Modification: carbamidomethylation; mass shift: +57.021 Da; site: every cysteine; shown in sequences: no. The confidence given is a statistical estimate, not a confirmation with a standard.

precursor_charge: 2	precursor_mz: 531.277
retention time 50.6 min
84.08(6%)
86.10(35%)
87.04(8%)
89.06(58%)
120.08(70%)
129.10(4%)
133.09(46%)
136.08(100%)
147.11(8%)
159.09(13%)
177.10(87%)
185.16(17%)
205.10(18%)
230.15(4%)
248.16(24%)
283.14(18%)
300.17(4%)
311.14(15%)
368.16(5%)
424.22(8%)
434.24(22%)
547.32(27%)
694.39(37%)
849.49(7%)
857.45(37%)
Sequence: GFYFLWTK, 0.99
PTMs: none
Molecular formula: C56H72N10O11
Monoisotopic mass: 1060.5382 Da
Explained intensity: 80%
Cleavages seen: 6 of 7
Measured neutral mass: 1060.539 Da
Residues whose order the peaks leave open: G1-F2
Labelled peaks:
- 136.08: Y immonium
- 177.10: a2
- 120.08: F immonium
- 857.45: y6
- 694.39: y5
- 86.10: L/I immonium
- 547.32: y4
- 248.16: y2
- 434.24: y3
- 283.14: internal-FY-CO
- 205.10: b2
- 311.14: internal-FY
- 159.09: W immonium
- 147.11: y1
- 424.22: internal-YFL
- 84.08: K-NH3 immonium
- 368.16: b3
- 129.10: y1-H2O
- 230.15: y2-H2O
- 300.17: internal-LW

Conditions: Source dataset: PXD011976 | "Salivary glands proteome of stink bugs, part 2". Sample: Nezara viridula. The proteins underwent trypsin digestion. Acquisition was done on Q Exactive Plus.